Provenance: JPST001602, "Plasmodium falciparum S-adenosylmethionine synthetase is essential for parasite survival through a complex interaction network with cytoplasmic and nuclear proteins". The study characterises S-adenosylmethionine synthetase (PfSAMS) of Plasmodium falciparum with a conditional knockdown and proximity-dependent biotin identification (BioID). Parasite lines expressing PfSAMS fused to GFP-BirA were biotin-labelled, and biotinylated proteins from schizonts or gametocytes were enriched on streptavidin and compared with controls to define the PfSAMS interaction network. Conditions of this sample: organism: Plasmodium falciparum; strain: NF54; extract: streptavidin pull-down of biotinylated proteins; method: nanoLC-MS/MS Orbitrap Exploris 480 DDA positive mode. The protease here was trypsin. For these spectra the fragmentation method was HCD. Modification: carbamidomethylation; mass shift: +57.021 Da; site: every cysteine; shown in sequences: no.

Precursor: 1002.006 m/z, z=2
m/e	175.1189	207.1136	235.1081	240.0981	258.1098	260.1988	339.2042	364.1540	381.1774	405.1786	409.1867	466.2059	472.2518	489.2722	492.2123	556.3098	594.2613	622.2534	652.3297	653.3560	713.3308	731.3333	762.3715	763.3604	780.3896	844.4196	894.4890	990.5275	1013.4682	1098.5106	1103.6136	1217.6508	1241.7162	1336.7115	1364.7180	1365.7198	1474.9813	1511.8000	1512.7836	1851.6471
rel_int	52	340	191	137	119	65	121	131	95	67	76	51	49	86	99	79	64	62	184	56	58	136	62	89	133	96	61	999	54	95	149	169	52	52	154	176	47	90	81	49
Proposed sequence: SFEQFFNIPIQYNDLK (prob. 99%)
Elemental formula: C95H135N21O27 | Theoretical neutral mass: 2001.9836 Da | Bond coverage: 11 of 15 | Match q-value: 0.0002 | Measured neutral mass: 2001.997 Da
Fragment assignments:
| m/z | ion |
|---|---|
| 260.20 | y2+ |
| 489.27 | y4+ |
| 652.33 | y5+ |
| 780.39 | y6+ |
| 990.53 | y8+ |
| 1103.61 | y9+ |
| 1217.65 | y10+ |
| 1364.72 | y11+ |
| 1511.80 | y12+ |
| 235.11 | b2+ |
| 364.15 | b3+ |
| 492.21 | b4+ |
| 1013.47 | b8+ |
| 762.37 | y6-H2O+ |
| 763.36 | y6-NH3+ |
| 622.25 | b5-NH3+ |
| 207.11 | a2+ |
| 240.10 | int(EQ-H2O) |
| 258.11 | int(EQ) |
| 339.20 | int(PIQ) |
| 405.18 | int(FEQ) |
| 409.19 | int(FFN) |
| 731.33 | int(PIQYND) |
| 1365.72 | y11+ 13C |